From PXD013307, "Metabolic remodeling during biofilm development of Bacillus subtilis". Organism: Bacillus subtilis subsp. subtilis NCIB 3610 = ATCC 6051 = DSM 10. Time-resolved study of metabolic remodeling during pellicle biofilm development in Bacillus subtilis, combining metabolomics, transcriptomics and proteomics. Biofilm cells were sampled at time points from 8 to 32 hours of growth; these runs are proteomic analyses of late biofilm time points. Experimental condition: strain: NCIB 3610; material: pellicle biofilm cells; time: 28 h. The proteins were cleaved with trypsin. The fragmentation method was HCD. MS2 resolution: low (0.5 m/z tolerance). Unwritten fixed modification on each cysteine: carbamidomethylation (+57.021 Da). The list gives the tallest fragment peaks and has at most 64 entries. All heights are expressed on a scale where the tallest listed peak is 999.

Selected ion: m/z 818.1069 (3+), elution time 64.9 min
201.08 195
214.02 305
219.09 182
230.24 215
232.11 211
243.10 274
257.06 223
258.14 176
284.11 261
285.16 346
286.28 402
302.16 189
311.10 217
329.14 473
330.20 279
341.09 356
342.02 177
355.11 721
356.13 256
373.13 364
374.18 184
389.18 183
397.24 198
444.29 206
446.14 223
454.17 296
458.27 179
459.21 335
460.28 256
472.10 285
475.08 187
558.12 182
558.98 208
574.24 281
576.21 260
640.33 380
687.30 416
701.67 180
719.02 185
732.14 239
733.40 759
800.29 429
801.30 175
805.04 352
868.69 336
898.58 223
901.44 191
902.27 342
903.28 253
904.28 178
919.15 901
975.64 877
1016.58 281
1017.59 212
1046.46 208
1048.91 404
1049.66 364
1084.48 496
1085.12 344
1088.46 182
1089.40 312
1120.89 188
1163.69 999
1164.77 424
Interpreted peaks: {"472.10": "y4", "640.33": "y10++", "733.40": "y12++", "868.69": "y15++", "919.15": "y16++", "975.64": "y17++", "1048.91": "y18++", "1084.48": "y19++", "285.16": "b3", "257.06": "a3"}
Putative IDs:
1. VGQAFLTQAAADERFDIFALIR (0.99)
PTMs: none
Elemental formula: C112H174N30O32
Mass error: +3.2 ppm
Backbone bonds with an ion: 8 of 21
Protein: Uncharacterized protein YheG (yheG, O07548)